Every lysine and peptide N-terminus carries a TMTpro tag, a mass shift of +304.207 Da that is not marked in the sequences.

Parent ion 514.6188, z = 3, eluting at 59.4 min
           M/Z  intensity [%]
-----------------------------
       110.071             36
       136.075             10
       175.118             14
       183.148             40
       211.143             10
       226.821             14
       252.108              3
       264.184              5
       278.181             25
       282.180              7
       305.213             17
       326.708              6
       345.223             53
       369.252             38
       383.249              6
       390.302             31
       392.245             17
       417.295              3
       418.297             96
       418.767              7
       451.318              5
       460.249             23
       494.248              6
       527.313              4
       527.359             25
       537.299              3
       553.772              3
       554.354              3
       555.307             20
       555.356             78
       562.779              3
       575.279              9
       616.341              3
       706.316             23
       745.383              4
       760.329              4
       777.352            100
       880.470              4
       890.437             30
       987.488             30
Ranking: {"IHPIAMDDGLR": "99%"}
Chemical formula: C61[13C]7H113N17[15N]2O19S
Precursor mass error: -0.7 ppm
Observed mass: 1540.835 Da
Labelled peaks:
110.071 immonium H
175.118 y1
183.148 internal PI-CO
211.143 internal PI
278.181 b2++
282.180 internal PIA
305.213 tag ion
326.708 b3++
345.223 y3
383.249 b4++
390.302 a1
418.297 b1
418.767 b5++
460.249 y4
494.248 y9++
527.359 a2
553.772 y10-H2O++
555.356 b2
562.779 y10++
575.279 y5
706.316 y6
760.329 y7-NH3
777.352 y7
890.437 y8
987.488 y9

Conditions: Digestion enzyme: trypsin. The instrument was Orbitrap Fusion Lumos.